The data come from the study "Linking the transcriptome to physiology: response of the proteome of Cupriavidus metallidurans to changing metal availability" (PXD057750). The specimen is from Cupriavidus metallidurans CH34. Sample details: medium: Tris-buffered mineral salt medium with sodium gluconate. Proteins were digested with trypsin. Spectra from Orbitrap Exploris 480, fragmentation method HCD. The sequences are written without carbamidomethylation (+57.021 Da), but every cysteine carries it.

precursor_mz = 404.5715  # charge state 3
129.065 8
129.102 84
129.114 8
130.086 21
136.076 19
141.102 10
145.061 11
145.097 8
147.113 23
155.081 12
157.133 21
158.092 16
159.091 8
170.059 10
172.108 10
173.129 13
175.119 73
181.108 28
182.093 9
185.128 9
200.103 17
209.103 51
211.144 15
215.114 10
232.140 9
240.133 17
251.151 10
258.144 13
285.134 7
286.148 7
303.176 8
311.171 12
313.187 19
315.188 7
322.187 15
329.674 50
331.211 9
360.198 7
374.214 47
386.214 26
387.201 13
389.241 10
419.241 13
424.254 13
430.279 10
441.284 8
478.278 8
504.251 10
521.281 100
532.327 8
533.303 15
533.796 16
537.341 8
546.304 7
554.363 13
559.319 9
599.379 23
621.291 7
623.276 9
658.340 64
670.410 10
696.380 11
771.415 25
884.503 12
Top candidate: KQALLHFAQR
Match confidence: almost certain, 99%
Modified residues: none
Molecular formula: C55H90N18O13
Calculated mass: 1210.6935 Da
Mass error: -0.7 ppm
Intensity explained: 54%
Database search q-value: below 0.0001
Protein: DNA ligase (ligA, Q1LNG5)
Location: 485-494
Species: Cupriavidus metallidurans
Peak labels:
129.065 8 "?"
129.102 84 "?"
129.114 8 "imm R"
130.086 21 "?"
136.076 19 "?"
141.102 10 "?"
145.061 11 "?"
145.097 8 "?"
147.113 23 "?"
155.081 12 "?"
157.133 21 "internal AL-CO"
158.092 16 "y1-NH3"
159.091 8 "?"
170.059 10 "?"
172.108 10 "internal QA-CO"
173.129 13 "?"
175.119 73 "y1"
181.108 28 "?"
182.093 9 "?"
185.128 9 "internal AL"
200.103 17 "internal QA"
209.103 51 "?"
211.144 15 "?"
215.114 10 "?"
232.140 9 "?"
240.133 17 "b2-NH3"
251.151 10 "internal LH"
258.144 13 "?"
285.134 7 "internal HF"
286.148 7 "y2-NH3"
303.176 8 "y2"
311.171 12 "b3-NH3"
313.187 19 "internal QAL"
315.188 7 "?"
322.187 15 "?"
329.674 50 "y5++"
331.211 9 "?"
360.198 7 "?"
374.214 47 "y3"
386.214 26 "y6++"
387.201 13 "?"
389.241 10 "?"
419.241 13 "?"
424.254 13 "b4-NH3"
430.279 10 "?"
441.284 8 "b4"
478.278 8 "y8++"
504.251 10 "y4-NH3"
521.281 100 "y4"
532.327 8 "?"
533.303 15 "?"
533.796 16 "y9-NH3++"
537.341 8 "b5-NH3"
546.304 7 "?"
554.363 13 "b5"
559.319 9 "?"
599.379 23 "?"
621.291 7 "?"
623.276 9 "?"
658.340 64 "y5"
670.410 10 "?"
696.380 11 "?"
771.415 25 "y6"
884.503 12 "y7"